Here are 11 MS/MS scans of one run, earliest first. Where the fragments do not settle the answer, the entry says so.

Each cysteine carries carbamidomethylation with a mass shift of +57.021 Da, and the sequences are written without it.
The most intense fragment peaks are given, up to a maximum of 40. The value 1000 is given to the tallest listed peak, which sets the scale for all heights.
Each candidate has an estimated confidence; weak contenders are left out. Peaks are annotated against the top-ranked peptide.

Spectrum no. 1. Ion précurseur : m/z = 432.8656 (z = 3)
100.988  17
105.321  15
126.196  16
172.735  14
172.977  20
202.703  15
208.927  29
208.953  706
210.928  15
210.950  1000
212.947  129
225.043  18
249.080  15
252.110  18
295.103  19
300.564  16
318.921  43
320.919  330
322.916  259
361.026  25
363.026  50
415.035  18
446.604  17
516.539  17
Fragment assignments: nothing assigned
Possible sequences: unassigned

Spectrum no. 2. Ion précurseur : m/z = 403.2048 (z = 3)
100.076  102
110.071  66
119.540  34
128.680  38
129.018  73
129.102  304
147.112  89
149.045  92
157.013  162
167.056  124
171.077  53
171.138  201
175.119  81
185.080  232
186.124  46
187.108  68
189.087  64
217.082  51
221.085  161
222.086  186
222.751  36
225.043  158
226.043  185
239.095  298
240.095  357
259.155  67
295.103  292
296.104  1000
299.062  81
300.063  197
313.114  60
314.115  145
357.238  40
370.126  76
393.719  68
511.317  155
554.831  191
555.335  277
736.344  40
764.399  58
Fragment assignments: nothing assigned
Possible sequences: unknown

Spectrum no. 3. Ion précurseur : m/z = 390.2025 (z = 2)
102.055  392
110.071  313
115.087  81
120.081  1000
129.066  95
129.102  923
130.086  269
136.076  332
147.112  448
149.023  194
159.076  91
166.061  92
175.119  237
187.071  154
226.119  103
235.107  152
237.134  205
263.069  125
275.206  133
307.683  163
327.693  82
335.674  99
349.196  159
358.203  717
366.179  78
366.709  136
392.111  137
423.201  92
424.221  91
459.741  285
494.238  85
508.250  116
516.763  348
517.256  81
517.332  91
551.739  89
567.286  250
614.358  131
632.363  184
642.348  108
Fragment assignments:
mz,ion
147.11,y1
517.33,y5
632.36,y6
263.07,b2
129.10,y1-H2O
130.09,y1-NH3
614.36,y6-H2O
307.68,y6-H2O(2+)
358.20,precursor-CH4SO(2+)
Possible sequences:
* M(ox)DGVITK: weak, 45%
* M(ox)DSLIGK: very weak, 10%
More than one peptide fits the precursor and some of the fragments.

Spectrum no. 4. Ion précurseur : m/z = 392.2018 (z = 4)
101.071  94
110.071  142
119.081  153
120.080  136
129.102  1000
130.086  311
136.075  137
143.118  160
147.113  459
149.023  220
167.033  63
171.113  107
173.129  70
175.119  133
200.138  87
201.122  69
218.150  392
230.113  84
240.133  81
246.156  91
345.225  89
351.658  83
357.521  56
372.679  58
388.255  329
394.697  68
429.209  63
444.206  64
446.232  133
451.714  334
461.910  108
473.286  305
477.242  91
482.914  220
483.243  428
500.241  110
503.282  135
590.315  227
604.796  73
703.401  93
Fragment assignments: nothing assigned
Possible sequences: not identified

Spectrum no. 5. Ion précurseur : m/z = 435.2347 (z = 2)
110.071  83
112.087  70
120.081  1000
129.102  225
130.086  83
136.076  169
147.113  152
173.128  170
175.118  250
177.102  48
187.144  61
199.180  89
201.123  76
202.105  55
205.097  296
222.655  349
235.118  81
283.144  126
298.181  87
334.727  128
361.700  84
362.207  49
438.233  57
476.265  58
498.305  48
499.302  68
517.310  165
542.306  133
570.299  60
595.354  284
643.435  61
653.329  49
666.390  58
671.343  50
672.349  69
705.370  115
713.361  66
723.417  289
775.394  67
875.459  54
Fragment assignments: nothing assigned
Possible sequences: no confident match

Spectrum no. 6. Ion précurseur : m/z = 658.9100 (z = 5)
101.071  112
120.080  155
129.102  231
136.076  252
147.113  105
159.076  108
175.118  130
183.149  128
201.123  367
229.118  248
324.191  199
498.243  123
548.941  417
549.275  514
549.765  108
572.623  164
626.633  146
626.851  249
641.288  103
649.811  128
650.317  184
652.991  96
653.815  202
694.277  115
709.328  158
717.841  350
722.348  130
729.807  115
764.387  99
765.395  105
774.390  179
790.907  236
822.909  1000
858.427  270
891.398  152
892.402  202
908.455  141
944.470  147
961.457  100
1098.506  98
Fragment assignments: nothing assigned
Possible sequences: no confident match

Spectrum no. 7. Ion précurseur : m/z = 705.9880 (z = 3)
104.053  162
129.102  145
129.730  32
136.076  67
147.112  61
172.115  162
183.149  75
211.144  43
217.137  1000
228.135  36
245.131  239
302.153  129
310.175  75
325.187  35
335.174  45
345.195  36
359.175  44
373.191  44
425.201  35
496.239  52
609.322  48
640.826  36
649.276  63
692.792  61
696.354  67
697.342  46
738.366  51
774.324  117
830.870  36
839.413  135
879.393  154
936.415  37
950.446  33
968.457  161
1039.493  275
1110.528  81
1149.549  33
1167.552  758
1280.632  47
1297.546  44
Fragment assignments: nothing assigned
Possible sequences: none found
Part of the spectrum fits: MIGAAETELADYK/2 at m/z 706.34, with y1 147.11, b2 245.13, b3 302.15, y2 310.18, b4 373.19, y3 425.20, y4 496.24, y5 609.32, y6 738.37, y7 839.41, y8 968.46, y9 1039.49, y10 1110.53, y11 1167.55, y12 1280.63

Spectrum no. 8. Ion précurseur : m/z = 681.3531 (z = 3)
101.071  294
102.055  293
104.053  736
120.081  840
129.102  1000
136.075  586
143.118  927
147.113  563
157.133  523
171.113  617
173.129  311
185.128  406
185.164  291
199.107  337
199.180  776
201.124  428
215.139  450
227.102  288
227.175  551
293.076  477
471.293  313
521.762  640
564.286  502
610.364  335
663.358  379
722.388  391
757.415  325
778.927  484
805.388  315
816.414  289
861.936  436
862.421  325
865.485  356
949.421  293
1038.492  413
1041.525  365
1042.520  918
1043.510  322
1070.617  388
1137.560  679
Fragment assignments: nothing assigned
Possible sequences: unidentified

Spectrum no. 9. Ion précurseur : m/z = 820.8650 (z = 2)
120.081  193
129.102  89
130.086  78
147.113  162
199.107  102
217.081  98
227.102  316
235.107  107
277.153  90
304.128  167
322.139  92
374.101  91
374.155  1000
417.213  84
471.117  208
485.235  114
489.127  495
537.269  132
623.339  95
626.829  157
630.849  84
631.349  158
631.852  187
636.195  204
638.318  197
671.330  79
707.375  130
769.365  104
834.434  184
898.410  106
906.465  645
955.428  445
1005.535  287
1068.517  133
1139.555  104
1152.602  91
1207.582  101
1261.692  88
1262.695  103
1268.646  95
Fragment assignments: nothing assigned
Possible sequences: unknown
Part of the spectrum fits: LGIPTALTNDANAAAIGEMTYGAAR/3 at m/z 821.42, with y7 769.37, y8 898.41, y9 955.43, y10 1068.52, y11 1139.56

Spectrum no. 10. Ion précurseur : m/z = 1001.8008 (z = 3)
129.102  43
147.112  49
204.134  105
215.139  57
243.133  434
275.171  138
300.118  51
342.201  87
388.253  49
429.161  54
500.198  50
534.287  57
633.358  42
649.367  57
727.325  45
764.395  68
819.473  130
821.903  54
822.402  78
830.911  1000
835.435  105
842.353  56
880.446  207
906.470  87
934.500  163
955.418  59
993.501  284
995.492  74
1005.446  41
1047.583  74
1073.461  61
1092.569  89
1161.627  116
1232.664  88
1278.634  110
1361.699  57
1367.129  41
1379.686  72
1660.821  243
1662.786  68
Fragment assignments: nothing assigned
Possible sequences: unidentified
Part of the spectrum fits: LEVPSDEANLDGLNFLAGK/2 at m/z 1001.51, with y1 147.11, y2 204.13, b2 243.13, y3 275.17, b3 342.20, y4 388.25, y6 649.37, y8 819.47, y9 934.50, y10 1047.58, y11 1161.63, y12 1232.66, y13 1361.70, y16 1660.82

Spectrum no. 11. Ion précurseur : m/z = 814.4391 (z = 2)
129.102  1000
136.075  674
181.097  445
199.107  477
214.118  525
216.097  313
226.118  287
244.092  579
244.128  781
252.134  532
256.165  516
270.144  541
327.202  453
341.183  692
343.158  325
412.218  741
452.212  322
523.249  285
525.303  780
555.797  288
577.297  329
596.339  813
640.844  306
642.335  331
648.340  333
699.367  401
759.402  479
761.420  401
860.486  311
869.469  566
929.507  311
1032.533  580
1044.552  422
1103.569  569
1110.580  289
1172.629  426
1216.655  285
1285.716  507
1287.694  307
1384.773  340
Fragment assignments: nothing assigned
Possible sequences: no peptide assigned

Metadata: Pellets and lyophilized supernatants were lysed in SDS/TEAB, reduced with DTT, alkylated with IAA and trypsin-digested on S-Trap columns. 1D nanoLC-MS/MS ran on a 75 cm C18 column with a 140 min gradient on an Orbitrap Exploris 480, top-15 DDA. Proteins were cut into peptides with trypsin. Acquisition details: instrument Orbitrap Exploris 480, fragmentation HCD.